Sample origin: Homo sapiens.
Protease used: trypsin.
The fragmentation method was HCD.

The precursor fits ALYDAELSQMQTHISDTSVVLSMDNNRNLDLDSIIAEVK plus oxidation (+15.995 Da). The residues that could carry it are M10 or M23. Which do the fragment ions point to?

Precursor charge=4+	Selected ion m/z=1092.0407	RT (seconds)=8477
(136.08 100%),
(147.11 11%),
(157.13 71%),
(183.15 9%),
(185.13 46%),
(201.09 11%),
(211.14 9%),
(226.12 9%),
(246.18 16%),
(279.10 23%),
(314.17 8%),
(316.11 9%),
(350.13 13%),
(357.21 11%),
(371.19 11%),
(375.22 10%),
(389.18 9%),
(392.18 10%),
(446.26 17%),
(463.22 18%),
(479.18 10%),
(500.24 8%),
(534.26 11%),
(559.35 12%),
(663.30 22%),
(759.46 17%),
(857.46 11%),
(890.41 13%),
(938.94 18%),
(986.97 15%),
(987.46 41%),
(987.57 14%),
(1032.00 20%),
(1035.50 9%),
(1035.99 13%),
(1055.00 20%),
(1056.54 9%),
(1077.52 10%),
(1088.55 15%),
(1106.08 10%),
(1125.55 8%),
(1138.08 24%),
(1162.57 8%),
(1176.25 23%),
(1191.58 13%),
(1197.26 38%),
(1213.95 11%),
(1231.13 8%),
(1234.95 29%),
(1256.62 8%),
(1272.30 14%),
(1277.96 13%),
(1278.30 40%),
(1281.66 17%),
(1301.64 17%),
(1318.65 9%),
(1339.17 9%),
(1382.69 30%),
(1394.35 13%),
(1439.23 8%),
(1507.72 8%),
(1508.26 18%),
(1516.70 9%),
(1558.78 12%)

There is a fit between y18^2 at 1032.00, y20^2 at 1138.08 and y25^2 at 1382.69 and M23, and none between y18^2 at 1032.00, y20^2 at 1138.08 and y25^2 at 1382.69 and M10. M23 bears the modification, and the peptide is ALYDAELSQMQTHISDTSVVLSM(ox)DNNRNLDLDSIIAEVK.

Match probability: 99%
Annotated peaks: {"y1 +K": 147.11, "y2 +V": 246.18, "y3 +E": 375.22, "y4 +A": 446.26, "y5 +I": 559.35, "y7 +SI": 759.46, "y9 +LD": 987.57, "y15^2": 857.46, "y18^2 +SM(ox)D": 1032.00, "y19^2 +L": 1088.55, "y20^2 +V": 1138.08, "y22^2 +SV": 1231.13, "y23^2 +T": 1281.66, "y24^2 +D": 1339.17, "y25^2 +S": 1382.69, "y26^2 +I": 1439.23, "y30^3": 1125.55, "y32^3 +SQ": 1197.26, "y33^3 +L": 1234.95, "y34^3 +E": 1277.96, "y35^3 +A": 1301.64, "y37^3 +YD": 1394.35, "b2 +AL": 185.13, "b4 +YD": 463.22, "b5 +A": 534.26, "b6 +E": 663.30, "y3-H2O": 357.21, "y20-CH4SO^2": 1106.08, "a2": 157.13, "internal-AE": 201.09, "internal-YD": 279.10, "internal-AEL": 314.17, "internal-DAE": 316.11, "internal-YDA": 350.13, "internal-LYD": 392.18, "internal-YDAE": 479.18, "immonium Y": 136.08, "y34^3 isotope": 1278.30}